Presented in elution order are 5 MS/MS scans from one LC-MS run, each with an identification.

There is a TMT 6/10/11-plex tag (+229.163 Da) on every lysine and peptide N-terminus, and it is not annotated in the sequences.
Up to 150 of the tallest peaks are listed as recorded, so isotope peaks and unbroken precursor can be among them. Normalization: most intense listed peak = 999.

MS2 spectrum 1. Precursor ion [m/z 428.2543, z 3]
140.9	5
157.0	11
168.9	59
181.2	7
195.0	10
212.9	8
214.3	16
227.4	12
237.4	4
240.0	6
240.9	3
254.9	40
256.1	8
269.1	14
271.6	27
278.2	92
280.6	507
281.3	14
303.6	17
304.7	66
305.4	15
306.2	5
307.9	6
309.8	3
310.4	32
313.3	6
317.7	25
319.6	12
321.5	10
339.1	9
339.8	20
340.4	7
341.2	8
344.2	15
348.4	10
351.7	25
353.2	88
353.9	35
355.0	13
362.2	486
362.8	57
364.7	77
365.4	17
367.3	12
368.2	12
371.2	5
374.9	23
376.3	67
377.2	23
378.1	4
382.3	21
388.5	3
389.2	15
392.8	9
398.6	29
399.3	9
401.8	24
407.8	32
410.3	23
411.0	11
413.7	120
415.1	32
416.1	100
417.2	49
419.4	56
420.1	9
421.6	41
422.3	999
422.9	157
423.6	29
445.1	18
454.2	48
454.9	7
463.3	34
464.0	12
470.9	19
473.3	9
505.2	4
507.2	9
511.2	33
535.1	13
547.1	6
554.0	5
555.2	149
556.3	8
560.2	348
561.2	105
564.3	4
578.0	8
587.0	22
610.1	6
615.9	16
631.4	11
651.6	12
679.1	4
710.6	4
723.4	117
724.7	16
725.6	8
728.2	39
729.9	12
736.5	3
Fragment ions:
376.3  y1 +K
463.3  y2 +S
560.2  y3 +P
280.6  y3^2+
364.7  y5^2+ +PA
555.2  b3 +SHT
278.2  b3^2+
723.4  b5 +PA
362.2  b5^2+
353.2  b5-H2O^2+
422.3  p-H2O^3+
377.2  y1 iso1
556.3  b3 iso1
561.2  y3 iso1
Suggested sequence: SHTPAPSK
Confidence in the match: 0.99
Other contenders: none
Precursor error: -2.8 ppm; Bonds covered: 4 of 7; Organism: Homo sapiens; Measured neutral mass: 1281.741 Da

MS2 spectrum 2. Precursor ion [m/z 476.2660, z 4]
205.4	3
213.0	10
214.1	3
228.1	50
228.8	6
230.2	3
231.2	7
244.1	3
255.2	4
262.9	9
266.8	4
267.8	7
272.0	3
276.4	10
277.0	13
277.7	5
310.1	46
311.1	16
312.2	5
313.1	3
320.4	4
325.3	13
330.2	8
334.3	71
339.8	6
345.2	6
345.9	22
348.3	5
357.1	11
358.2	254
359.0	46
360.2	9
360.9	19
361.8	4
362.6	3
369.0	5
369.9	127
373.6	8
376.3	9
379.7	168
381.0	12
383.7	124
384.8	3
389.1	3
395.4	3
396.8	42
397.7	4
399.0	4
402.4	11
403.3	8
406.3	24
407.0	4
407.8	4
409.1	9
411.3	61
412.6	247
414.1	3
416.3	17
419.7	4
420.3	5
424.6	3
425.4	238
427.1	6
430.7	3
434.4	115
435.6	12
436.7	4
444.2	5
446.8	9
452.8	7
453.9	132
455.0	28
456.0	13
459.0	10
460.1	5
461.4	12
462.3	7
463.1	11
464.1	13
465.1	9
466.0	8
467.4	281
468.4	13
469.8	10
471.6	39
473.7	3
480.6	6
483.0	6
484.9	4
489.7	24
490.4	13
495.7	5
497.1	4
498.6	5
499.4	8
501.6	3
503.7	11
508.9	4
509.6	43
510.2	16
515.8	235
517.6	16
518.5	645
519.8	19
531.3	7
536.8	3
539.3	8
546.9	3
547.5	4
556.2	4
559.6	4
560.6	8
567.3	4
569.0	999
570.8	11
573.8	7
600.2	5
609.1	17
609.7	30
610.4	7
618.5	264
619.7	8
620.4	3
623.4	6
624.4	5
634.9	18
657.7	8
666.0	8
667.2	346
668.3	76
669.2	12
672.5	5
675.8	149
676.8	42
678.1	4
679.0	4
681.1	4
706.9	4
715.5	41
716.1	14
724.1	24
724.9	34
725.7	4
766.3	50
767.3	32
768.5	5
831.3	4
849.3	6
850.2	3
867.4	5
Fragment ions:
396.8  y4^2+
453.9  y5^2+ +N
518.5  y6^2+ +E
569.0  y7^2+ +T
379.7  y7^3+
618.5  y8^2+ +V
412.6  y8^3+
675.8  y9^2+ +D
515.8  y11^3+ +PP
667.2  b4
766.3  b5 +V
383.7  b5^2+
434.4  b6^2+ +T
715.5  y10-H2O^2+
425.4  b6-H2O^2+
489.7  b7-H2O^2+
358.2  b1 or y1-H2O
668.3  b4 iso1
767.3  b5 iso1
Suggested sequence: QPPDVTENPYRK
Confidence in the match: 0.99
Other contenders: none
Precursor error: -3.3 ppm; Bonds covered: 7 of 11; Organism: Homo sapiens; Measured neutral mass: 1901.035 Da

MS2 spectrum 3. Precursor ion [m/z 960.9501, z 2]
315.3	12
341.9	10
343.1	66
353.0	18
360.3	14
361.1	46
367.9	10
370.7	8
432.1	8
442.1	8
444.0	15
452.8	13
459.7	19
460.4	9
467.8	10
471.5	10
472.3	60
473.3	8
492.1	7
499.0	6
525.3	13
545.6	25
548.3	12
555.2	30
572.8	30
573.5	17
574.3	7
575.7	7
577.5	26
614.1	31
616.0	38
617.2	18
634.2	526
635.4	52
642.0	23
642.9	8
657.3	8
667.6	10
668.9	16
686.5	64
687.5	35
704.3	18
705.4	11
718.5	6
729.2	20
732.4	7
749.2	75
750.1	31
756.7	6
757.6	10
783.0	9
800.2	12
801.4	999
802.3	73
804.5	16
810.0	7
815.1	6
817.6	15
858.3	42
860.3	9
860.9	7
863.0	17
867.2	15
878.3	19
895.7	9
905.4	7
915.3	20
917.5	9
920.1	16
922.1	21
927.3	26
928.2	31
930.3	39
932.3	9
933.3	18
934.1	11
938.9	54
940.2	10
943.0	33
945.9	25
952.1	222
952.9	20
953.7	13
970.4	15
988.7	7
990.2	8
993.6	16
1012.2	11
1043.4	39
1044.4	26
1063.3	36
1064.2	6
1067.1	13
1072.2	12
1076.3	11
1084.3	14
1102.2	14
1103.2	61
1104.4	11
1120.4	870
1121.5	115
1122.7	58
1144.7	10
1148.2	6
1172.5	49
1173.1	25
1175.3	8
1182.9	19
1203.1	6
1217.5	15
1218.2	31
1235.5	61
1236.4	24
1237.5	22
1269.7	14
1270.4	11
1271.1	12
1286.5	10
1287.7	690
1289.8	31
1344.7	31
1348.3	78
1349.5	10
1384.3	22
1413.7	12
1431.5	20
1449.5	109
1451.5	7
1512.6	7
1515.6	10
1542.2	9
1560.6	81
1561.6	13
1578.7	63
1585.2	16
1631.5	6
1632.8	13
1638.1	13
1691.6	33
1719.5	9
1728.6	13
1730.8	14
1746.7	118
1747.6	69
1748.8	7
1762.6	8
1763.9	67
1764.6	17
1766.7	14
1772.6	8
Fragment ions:
361.1  y3 +ADR
634.2  y6 +GSE
749.2  y7 +D
1063.3  y10 +GQE
1120.4  y11 +G
1235.5  y12 +D
1449.5  y14 +TL
1578.7  y15 +E
472.3  b2 +LE
686.5  b4 +TL
801.4  b5 +D
858.3  b6 +G
915.3  b7 +G
1043.4  b8 +Q
1172.5  b9 +E
1287.7  b10 +D
1344.7  b11 +G
1560.6  b13 +SE
1746.7  b15 +AD
1103.2  y11-NH3
555.2  b3-H2O
952.1  p-H2O^2+
473.3  b2 iso1
635.4  y6 iso1
687.5  b4 iso1
750.1  y7 iso1
802.3  b5 iso1
1044.4  b8 iso1
1064.2  y10 iso1
1104.4  y11-NH3 iso1
1121.5  y11 iso1
1236.4  y12 iso1
1561.6  b13 iso1
1747.6  b15 iso1
Suggested sequence: LETLDGGQEDGSEADR
Confidence in the match: 0.99
Other contenders: none
Precursor error: -2.9 ppm; Bonds covered: 12 of 15; Organism: Homo sapiens; Measured neutral mass: 1919.886 Da

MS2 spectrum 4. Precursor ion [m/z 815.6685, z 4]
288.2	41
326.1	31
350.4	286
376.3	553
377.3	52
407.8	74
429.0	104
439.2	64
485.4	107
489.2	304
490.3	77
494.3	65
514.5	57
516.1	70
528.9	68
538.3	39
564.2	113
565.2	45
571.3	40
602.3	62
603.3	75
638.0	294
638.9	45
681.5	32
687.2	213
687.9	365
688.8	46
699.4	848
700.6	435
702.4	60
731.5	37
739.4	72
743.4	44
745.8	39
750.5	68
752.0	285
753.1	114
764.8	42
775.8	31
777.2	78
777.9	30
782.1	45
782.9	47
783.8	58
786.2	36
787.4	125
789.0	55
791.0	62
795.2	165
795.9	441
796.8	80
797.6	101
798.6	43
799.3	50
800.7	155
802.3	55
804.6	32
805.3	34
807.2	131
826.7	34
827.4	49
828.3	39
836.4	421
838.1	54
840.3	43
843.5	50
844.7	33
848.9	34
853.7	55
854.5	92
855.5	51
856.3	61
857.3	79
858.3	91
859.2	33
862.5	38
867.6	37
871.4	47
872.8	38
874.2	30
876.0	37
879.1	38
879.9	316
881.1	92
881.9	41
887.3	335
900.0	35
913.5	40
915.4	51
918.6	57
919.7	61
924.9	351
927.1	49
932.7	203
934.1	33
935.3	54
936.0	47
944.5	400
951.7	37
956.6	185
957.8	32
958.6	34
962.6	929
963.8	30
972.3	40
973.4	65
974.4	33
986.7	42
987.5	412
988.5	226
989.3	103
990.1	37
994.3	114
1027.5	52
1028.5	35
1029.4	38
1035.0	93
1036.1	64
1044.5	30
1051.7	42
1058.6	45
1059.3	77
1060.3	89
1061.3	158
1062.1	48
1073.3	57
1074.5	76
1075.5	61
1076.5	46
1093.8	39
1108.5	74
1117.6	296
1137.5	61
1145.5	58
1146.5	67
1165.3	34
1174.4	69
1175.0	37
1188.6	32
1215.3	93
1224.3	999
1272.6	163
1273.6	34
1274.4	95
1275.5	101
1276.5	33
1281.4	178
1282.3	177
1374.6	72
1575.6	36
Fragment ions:
376.3  y1 +K
489.2  y2 +L
699.4  y4 +PL
350.4  y4^2+
913.5  y6 +VD
836.4  y13^2+
879.9  y14^2+ +S
944.5  y15^2+ +E
787.4  b5
987.5  b7 +SI
1074.5  b8 +S
1145.5  b9 +A
1274.4  b10 +E
638.0  b10^2+
752.0  b12^2+ +VE
795.2  b13^2+ +S
1060.3  b18^2+
1281.4  b22^2+
797.6  y5-NH3
377.3  y1 iso1
490.3  y2 iso1
798.6  y5-NH3 iso1
988.5  b7 iso1
1075.5  b8 iso1
Suggested sequence: AEDNQSISAEVESGDTQELNVDPLLK
Confidence in the match: 0.99
Other contenders: none
Precursor error: -1.8 ppm; Bonds covered: 13 of 25; Organism: Homo sapiens; Measured neutral mass: 3258.645 Da

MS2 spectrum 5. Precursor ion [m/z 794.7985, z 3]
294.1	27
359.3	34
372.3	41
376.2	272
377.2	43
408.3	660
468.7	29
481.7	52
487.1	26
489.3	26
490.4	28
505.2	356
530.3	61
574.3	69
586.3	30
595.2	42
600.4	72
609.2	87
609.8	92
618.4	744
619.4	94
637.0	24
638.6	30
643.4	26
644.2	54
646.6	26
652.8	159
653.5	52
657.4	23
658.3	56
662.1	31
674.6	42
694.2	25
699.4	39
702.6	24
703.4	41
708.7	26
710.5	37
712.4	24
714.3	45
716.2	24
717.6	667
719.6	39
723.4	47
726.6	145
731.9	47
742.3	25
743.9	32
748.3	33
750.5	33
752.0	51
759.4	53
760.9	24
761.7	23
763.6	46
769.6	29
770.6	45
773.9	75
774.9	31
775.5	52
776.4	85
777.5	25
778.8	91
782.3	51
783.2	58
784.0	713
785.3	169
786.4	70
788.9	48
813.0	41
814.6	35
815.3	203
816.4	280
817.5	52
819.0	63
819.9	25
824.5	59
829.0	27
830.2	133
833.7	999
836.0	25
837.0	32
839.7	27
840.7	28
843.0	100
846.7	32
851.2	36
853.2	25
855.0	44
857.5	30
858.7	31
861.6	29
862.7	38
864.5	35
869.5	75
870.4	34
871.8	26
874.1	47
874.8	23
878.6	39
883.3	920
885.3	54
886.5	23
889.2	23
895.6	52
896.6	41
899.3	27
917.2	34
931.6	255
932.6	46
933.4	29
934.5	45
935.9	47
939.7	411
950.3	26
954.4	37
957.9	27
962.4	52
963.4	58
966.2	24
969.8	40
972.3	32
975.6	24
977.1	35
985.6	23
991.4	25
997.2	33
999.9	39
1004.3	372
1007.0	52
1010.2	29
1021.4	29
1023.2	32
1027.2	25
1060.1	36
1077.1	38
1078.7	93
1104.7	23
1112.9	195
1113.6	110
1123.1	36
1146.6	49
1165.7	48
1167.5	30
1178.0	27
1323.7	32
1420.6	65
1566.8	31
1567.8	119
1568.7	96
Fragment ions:
376.2  y1 +K
505.2  y2 +E
618.4  y3 +L
717.6  y4 +V
816.4  y5 +V
931.6  y6 +D
1078.7  y7 +F
1165.7  y8 +S
1323.7  y10 +SA
1420.6  y11 +P
1567.8  y12 +F
815.3  b3 +KLD
408.3  b3^2+
1146.6  b6 +FPS
609.2  b7^2+ +A
652.8  b8^2+ +S
726.6  b9^2+ +F
1566.8  b10 +D
784.0  b10^2+
833.7  b11^2+ +V
883.3  b12^2+ +V
939.7  b13^2+ +L
1004.3  b14^2+ +E
377.2  y1 iso1
619.4  y3 iso1
817.5  y5 iso1
932.6  y6 iso1
1568.7  y12 iso1
Suggested sequence: KLDFPSASFDVVLEK
Confidence in the match: 0.99
Other contenders: none
Precursor error: -3.3 ppm; Bonds covered: 12 of 14; Measured neutral mass: 2381.374 Da

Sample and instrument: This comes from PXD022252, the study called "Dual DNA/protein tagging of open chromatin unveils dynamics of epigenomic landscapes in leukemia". The sample was taken from Homo sapiens. Proteins were cut into peptides with trypsin. Fragmentation: CID; instrument: LTQ Orbitrap. Fragment tolerance: 0.5 m/z.